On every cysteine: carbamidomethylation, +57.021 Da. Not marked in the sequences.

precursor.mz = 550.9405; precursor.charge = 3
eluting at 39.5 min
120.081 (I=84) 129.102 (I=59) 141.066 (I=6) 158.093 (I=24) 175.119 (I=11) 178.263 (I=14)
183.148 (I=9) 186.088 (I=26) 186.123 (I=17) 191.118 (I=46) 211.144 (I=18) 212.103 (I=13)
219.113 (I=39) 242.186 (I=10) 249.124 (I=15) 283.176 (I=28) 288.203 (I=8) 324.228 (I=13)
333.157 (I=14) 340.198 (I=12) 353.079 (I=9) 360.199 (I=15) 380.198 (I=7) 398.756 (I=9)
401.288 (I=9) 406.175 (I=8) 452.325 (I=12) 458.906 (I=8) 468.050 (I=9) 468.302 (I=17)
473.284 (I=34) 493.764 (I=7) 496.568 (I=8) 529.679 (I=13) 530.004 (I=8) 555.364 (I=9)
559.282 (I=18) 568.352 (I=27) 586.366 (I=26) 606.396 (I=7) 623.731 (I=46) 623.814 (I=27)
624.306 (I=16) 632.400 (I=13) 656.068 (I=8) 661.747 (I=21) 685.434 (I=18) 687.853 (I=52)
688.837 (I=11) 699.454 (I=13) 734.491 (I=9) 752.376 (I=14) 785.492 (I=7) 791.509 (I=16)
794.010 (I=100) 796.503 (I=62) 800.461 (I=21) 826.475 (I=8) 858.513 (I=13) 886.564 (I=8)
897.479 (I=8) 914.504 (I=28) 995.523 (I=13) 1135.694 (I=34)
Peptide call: FEKEMIDRIPCGR (0.99)
Modifications: only the fixed ones; Monoisotopic mass: 1649.8018 Da; Intensity explained: 21%; Cleavages seen: 6 of 12; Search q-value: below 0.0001; Protein: 2,4-dienoyl-CoA reductase [(3E)-enoyl-CoA-producing], mitochondrial (Decr1, Q9CQ62); Protein positions: 258-270; Protein's organism: Mus musculus
Fragment assignments:
120.081 → imm. F
687.853 → y11(2+)
623.814 → y10(2+)
158.093 → y1-NH3
559.282 → y9(2+)
249.124 → a2
752.376 → y12(2+)
333.157 → b5(2+)
175.119 → y1
458.906 → y11(3+)
493.764 → y8(2+)
Probable second peptide in the scan: FANPGKPILKPNKPLILANR (4+, m/z 551.09): b2 219.113, y3 360.199, y4 473.284, y5 586.366, y6 699.454, y7 796.503, y10 1135.694

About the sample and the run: Taxonomy: Mus musculus. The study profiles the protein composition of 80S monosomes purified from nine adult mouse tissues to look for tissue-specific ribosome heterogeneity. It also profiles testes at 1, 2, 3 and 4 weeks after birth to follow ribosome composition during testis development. The peptides result from digestion with trypsin. Tandem mass spectra were obtained on Orbitrap Fusion Lumos by means of HCD fragmentation.